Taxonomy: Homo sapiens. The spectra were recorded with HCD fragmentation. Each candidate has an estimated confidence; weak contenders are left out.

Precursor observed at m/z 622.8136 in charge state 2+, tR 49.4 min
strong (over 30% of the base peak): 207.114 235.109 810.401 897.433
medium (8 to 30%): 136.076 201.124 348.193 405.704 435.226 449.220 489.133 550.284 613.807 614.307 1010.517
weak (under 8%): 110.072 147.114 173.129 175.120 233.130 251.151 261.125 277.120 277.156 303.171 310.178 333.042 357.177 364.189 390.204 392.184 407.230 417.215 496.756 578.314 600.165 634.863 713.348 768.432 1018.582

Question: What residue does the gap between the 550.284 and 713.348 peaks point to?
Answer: The residue mass of tyrosine (Y) is 163.063, which matches the gap of 163.064.

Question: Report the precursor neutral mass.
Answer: That works out to 1243.613 Da: (m/z − 1.00728) × 2.

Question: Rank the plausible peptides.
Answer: AYLSPYPFMR
Confidence: secure, 99%

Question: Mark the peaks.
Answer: 175.120 [y1], 550.284 [y4], 713.348 [y5], 357.177 [y5^2], 810.401 [y6], 405.704 [y6^2], 897.433 [y7], 449.220 [y7^2], 1010.517 [y8], 235.109 [b2], 348.193 [b3], 435.226 [b4], 496.756 [y8-H2O^2], 417.215 [b4-H2O], 207.114 [a2], 407.230 [a4], 613.807 [precursor-H2O^2], 173.129 [internal LS-CO], 201.124 [internal LS], 233.130 [internal PY-CO], 261.125 [internal PY], 277.156 [internal YL], 364.189 [internal YLS], 136.076 [imm(Y)], 614.307 [precursor-H2O^2+i]

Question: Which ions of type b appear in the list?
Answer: b2, b3 and b4.

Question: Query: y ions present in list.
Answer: y1, y4, y5, y6, y7 and y8.